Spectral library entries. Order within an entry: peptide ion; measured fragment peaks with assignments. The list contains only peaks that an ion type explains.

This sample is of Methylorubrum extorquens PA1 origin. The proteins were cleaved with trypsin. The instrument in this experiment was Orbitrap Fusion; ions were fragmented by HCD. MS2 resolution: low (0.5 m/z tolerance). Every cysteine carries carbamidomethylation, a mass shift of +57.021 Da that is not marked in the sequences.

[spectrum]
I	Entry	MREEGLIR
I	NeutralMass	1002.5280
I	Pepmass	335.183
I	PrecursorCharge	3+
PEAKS
175.09; 56 y1
201.17; 12 y3 2+
271.10; 36 b2-NH3
288.14; 100 y2 or b2
401.30; 21 y3
402.41; 6 y3 isotope
417.21; 8 b3
427.75; 11 y7-H2O 2+
436.65; 16 y7 2+
458.27; 33 y4
459.33; 8 y4 isotope
546.30; 9 b4
603.25; 23 b5
604.38; 6 b5 isotope
Confidence: almost certain

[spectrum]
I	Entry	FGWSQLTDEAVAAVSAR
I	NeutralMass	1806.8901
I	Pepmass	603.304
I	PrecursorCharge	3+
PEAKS
120.15; 15 imm F
175.04; 12 y1
246.21; 10 y2
333.18; 14 y3
432.23; 42 y4
503.34; 64 y5
504.26; 14 y5 isotope
574.37; 100 y6
575.41; 37 y6 isotope
606.36; 8 b5
617.86; 7 b11 2+
673.47; 27 y7
674.36; 14 y7 isotope
679.73; 52 b13-H2O 2+
793.44; 9 y15-H2O 2+
808.42; 6 b16-H2O 2+
820.46; 12 b7
988.51; 6 y10
1064.41; 6 b9
1135.59; 14 b10
1136.59; 6 b10 isotope
Confidence: almost certain

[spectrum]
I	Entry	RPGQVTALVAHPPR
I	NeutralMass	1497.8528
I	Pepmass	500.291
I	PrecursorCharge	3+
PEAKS
110.22; 18 imm H
129.15; 10 a1
175.18; 35 y1
185.14; 9 y3 2+
272.09; 10 y2
320.34; 11 b6 2+
346.78; 22 b7-H2O 2+
369.19; 100 y3
370.15; 12 y3 isotope
395.45; 15 y7 2+
412.26; 52 b8 2+
461.84; 25 b9 2+
506.26; 61 y4
538.29; 11 b5
565.99; 13 b11 2+
577.41; 48 y5
578.52; 8 y5 isotope
622.30; 8 b6-NH3
639.49; 11 b6
676.51; 25 y6
693.44; 6 b7-NH3
710.48; 33 b7
711.41; 9 b7 isotope
789.54; 8 y7
823.53; 49 b8
824.51; 18 b8 isotope
922.67; 10 b9
923.79; 6 b9 isotope
993.63; 37 b10
994.60; 12 b10 isotope
Confidence: almost certain